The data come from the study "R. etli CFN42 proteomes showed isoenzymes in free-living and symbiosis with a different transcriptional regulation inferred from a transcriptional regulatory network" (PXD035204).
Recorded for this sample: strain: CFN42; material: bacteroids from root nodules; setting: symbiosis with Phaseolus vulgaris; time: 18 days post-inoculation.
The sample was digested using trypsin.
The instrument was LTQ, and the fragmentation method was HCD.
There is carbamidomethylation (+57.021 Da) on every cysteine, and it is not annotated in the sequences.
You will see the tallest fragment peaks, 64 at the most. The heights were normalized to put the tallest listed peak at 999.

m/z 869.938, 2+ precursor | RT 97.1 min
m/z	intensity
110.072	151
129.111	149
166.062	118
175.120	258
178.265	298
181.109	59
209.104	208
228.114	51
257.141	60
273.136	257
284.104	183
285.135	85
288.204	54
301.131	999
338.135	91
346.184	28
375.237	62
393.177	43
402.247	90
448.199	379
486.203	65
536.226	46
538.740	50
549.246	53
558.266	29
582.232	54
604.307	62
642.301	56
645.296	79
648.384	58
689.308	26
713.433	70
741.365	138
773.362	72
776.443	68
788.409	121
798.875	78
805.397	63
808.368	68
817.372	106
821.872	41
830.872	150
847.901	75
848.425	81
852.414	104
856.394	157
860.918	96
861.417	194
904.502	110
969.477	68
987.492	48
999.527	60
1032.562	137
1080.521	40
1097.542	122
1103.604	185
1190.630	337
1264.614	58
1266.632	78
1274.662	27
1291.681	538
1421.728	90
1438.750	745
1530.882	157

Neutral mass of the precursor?
Computed: 1737.861 Da. Method: (m/z − 1.00728) × 2.

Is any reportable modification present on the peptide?
No, none.

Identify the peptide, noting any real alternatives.
YHFTSAQQQFVNLR (near certain, 99%)

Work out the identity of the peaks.
y1 175.120, y2 288.204, y3 402.247, y5 648.384, y6 776.443, y7 904.502, y8 1032.562, y9 1103.604, y10 1190.630, y11 1291.681, y12 1438.750, y13^2 788.409, b2 301.131, b3 448.199, b4 549.246, y11-NH3 1274.662, y12-NH3 1421.728, b6-H2O 689.308, b7-H2O 817.372, a2 273.136, HF-CO internal 257.141, HF internal 285.135, imm H 110.072

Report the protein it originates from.
Luciferase-like monooxygenase (RHE_CH03476, Q2K4K4), residues 233 to 246.

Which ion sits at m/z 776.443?
mz=776.443; ion=y6; description=the last 6 residues (QFVNLR), charge 1+

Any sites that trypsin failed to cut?
The peptide contains none.

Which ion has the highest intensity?
Peak m/z 301.131 -> b2: the first 2 residues (YH), charge 1+.